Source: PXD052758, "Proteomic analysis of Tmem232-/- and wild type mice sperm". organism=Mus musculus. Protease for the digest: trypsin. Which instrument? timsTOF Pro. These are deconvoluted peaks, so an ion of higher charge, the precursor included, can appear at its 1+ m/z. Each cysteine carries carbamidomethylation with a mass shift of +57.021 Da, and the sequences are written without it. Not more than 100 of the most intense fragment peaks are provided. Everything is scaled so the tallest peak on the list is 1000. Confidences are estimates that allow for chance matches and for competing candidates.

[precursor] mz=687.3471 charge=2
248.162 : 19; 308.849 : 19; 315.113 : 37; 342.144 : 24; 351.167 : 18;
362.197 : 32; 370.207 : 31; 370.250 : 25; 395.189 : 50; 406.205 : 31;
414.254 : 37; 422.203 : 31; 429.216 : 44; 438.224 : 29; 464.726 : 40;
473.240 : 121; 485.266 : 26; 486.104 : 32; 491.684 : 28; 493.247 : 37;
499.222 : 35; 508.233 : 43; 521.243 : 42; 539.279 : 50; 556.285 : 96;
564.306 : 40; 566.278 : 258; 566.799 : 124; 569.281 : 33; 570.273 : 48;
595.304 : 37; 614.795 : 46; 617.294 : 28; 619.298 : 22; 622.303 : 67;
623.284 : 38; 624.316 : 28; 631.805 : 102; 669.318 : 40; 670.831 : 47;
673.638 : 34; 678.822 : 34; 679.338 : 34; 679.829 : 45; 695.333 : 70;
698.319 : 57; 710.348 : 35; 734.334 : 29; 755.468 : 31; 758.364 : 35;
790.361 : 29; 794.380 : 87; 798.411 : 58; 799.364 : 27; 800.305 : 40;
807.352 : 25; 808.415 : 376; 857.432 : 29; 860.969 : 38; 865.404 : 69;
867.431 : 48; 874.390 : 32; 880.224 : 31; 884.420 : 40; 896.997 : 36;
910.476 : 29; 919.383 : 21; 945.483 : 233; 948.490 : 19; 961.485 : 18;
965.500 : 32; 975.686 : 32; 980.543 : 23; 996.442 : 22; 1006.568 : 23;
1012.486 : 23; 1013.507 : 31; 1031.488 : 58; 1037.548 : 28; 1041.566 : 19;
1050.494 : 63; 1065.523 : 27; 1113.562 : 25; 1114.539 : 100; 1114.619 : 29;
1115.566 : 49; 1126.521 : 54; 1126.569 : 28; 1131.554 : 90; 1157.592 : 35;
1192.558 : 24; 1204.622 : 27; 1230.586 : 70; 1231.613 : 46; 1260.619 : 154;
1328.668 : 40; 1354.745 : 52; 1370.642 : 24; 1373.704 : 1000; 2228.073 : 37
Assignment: IEWHLN[Deamidated]AFNTK, probability 0.99
Mods: deamidation on N6
Molecular formula: C64H92N16O18
Calculated mass: 1372.6776 Da
Error: +1.5 ppm
Bond coverage: 9 of 10
From protein: Collagen alpha-1(XIV) chain (Col14a1, Q80X19)
Measured neutral mass: 1372.680 Da
Assigned peaks: 808.415 (y7) | 566.278 (b4) | 945.483 (y8) | 1260.619 (y10) | 473.240 (y8++) | 1114.539 (y9-NH3) | 1131.554 (y9) | 794.380 (b6) | 695.333 (y6) | 865.404 (b7) | 1126.521 (b9) | 429.216 (b3) | 464.726 (y8-NH3++) | 678.822 (precursor-NH3++) | 362.197 (y3) | 1113.562 (y9-H2O) | 1012.486 (b8) | 248.162 (y2)